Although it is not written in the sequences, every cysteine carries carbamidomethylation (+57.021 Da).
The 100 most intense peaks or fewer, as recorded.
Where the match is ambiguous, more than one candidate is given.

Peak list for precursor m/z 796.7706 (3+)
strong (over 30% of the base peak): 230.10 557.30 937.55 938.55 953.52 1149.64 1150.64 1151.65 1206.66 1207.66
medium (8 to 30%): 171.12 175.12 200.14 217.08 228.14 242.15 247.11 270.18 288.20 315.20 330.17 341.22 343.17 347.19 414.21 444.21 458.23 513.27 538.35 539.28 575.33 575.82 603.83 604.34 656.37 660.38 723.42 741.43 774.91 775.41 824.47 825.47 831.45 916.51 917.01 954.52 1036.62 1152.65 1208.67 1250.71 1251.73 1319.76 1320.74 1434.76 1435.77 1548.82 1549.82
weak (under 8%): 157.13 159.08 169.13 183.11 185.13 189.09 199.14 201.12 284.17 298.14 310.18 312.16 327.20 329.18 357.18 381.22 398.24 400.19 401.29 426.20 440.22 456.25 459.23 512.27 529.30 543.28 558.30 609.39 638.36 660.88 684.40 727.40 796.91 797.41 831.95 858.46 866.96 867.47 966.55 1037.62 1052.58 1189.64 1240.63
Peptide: TDIQVVAINDLGPVETNAHLLR, probability 99%
PTMs: none
Elemental formula: C104H174N30O34
Calculated monoisotopic mass: 2387.2809 Da
Precursor error: +3.8 ppm
Share of listed intensity explained: 65%
Backbone bonds with an ion: 20 of 21
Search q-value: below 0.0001
Organism: Brucella abortus
Neutral mass: 2387.290 Da
Ions assigned: 1206.66 y11+, 1149.64 y10+, 1207.66 y11+ iso1, 1150.64 y10+ iso1, 557.30 b5+, 953.52 y8+, 242.15 int IQ, 217.08 b2+, 458.23 b4+, 824.47 y7+, 330.17 b3+, 575.33 y10++, 1208.67 y11+ iso2, 1549.82 y14+ iso1, 1548.82 y14+, 603.83 y11++, 1319.76 y12+, 917.01 y17++ iso1, 954.52 y8+ iso1, 444.21 int VETN, 175.12 y1+, 1434.76 y13+, 916.51 y17++, 825.47 y7+ iso1, 538.35 y4+, 228.14 int QV, 288.20 y2+, 775.41 y14++ iso1, 539.28 b5-H2O+, 604.34 y11++ iso1, 774.91 y14++, 723.42 y6+, 341.22 int IQV, 656.37 b6+, 270.18 int VVA, 660.38 y12++, 831.45 y15++, 575.82 y10++ iso1, 1435.77 y13+ iso1, 200.14 int QV-CO, 401.29 y3+, 189.09 a2+, 1052.58 y9+, 357.18 int DIQ, 867.47 y16++ iso1, 157.13 int AI-CO, 1189.64 y11-NH3+, 558.30 b5+ iso1, 440.22 b4-H2O+, 866.96 y16++, 831.95 y15++ iso1, 327.20 int QVV, 660.88 y12++ iso1, 609.39 y5+, 456.25 int DIQV, 398.24 int QVVA, 185.13 int AI, 638.36 b6-H2O+, 400.19 int NDLG, 529.30 a5+, 727.40 b7+, 459.23 b4+ iso1, 199.14 int VV, 858.46 y16-NH3++, 312.16 b3-H2O+
Apparently also in the isolation window: TGAIVDVPVGPELLGR/2 at m/z 796.96, with 159.08 b2+, 684.40 y6+, 741.43 y7+, 937.55 y9+, 1036.62 y10+, 1151.65 y11+, 1250.71 y12+

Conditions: The sample was obtained from Brucella abortus. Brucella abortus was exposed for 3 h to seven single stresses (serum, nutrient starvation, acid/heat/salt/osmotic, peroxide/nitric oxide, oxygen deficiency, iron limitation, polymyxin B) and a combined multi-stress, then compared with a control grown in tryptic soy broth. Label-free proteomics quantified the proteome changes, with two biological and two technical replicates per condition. Experimental condition: strain: 104-M; material: cells. enzyme=trypsin. Instrument for these spectra: Q Exactive.